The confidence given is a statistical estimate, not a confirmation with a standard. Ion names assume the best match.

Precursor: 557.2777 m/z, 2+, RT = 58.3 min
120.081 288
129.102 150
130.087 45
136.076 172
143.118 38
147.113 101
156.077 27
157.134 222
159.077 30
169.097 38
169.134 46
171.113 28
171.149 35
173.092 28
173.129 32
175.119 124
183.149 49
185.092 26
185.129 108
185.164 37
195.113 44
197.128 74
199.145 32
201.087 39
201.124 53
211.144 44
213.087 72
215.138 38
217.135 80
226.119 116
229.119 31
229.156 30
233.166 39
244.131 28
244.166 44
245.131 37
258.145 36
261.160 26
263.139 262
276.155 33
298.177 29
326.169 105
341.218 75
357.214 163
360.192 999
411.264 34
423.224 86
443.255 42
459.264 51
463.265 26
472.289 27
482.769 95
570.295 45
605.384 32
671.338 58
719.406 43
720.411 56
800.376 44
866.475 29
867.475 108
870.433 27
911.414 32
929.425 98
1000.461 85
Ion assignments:
mz,ion
120.081,imm F
129.102,y1-18
130.087,y1-17
147.113,y1
157.134,a2
185.129,b2
258.145,y2-18
276.155,y2
423.224,y3
570.295,y4
671.338,y5
800.376,y6
911.414,y7-18
929.425,y7
1000.461,y8
Assignment: LAEETFFEK
Probability: 99%
Modifications: none | Chemical formula: C52H76N10O17 | Calculated mass: 1112.5390 Da | Mass error: +1.7 ppm | From protein: Calnexin (SEUCBS140593_006970, A0ABP0C9B1) | Position in protein: 432-440 | Residues whose order the peaks leave open: none

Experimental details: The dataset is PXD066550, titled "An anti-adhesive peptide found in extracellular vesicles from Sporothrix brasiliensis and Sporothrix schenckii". The sample was obtained from Sporothrix sp. Peptides were generated by digestion with trypsin. Spectra from Orbitrap Exploris 480, fragmentation method HCD.